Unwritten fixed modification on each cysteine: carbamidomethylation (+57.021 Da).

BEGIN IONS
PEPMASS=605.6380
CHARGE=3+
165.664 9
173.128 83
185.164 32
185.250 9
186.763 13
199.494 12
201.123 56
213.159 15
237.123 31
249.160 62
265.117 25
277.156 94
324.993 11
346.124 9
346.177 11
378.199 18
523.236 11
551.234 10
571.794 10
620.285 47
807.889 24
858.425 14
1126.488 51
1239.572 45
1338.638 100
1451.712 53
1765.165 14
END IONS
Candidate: VTYLVLDEADRMFDK
Certainty: very likely, 90%
Modifications: none; Chemical formula: C81H127N19O26S; Intensity explained: 88%; From protein: RNA helicase (ddx-46, Q965K2); Species: Caenorhabditis elegans; Observed mass: 1813.892 Da; Stretches of unproven order: D7-K15
Matched peaks: 1126.488 = y9 | 1239.572 = y10 | 620.285 = y10++ | 1338.638 = y11 | 1451.712 = y12 | 807.889 = y13++ | 858.425 = y14++ | 201.123 = b2 | 346.177 = b3-H2O | 173.128 = a2 | 185.164 = int(LV-CO) | 213.159 = int(LV) | 237.123 = int(TY-CO) | 249.160 = int(YL-CO) | 265.117 = int(TY) | 277.156 = int(YL) | 378.199 = int(TYL)

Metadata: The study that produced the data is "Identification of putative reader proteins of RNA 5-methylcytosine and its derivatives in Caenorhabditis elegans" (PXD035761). Organism of origin: Caenorhabditis elegans. Recorded for this sample: material: whole worm lysate, RNA bait pulldown; time: gravid adult; medium: NGM plates with E. coli HB101. Digested with trypsin. Which instrument? Q Exactive. The software merged each recognised isotope cluster into one peak at charge 1.